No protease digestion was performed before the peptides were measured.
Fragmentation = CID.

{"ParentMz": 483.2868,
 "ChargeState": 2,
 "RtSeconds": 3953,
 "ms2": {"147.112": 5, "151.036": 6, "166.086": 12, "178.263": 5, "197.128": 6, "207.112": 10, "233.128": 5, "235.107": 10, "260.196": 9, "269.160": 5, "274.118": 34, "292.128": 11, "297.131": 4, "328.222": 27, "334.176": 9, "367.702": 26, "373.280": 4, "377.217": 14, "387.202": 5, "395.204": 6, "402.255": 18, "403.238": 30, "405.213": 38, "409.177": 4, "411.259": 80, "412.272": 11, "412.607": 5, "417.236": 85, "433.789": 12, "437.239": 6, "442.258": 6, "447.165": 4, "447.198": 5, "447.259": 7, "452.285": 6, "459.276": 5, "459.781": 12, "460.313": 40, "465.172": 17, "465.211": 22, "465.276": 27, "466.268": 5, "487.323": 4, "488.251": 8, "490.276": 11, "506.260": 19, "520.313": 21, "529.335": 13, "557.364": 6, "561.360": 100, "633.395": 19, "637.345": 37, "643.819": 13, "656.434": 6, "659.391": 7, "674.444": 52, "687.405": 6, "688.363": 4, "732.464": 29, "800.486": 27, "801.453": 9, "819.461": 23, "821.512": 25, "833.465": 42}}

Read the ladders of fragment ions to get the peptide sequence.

Precursor: m/z 483.2868; charge: 2+; neutral mass: 964.559 Da.

y series, C-terminal end first, starting from the mass of water plus a proton (19.018):
y1 147.112: +128.094 = K
y2 260.196: +113.084 = L/I
y3 373.280: +113.084 = L/I
y4 460.313: +87.033 = S
y5 561.360: +101.047 = T
y6 674.444: +113.084 = L/I
y7 821.512: +147.068 = F
Between the last y ion and the whole peptide (MH+): 144.05 = a gap consistent with G + S

b series from the N-terminal end, starting value H+ (1.007):
b(n) 292.128: +291.121 = a gap consistent with Q + Y
b(n) 405.213: +113.085 = L/I
b(n) 506.260: +101.047 = T
b(n) 819.461: +313.201 = a stretch of undetermined residues
(MH+ - H2O) less the final b ion: 128.09 = K

Reading, N- to C-terminus: <144.05>FLTSLLK (unresolved stretches are given as masses). Each L may be isoleucine.

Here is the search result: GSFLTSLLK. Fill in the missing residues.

144.05 = GS (calculated 144.053)
Whole peptide: calculated 964.559 Da, measured 964.559.

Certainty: 0.98
Peak assignments: 147.112 y1; 207.112 int SF-CO; 235.107 int SF; 260.196 y2; 274.118 b3-H2O; 292.128 b3; 373.280 y3; 377.217 a4; 387.202 b4-H2O; 402.255 y7-H2O++; 405.213 b4; 411.259 y7++; 460.313 y4; 488.251 b5-H2O; 506.260 b5; 561.360 y5; 656.434 y6-H2O; 674.444 y6; 688.363 b7-H2O; 801.453 b8-H2O; 819.461 b8; 821.512 y7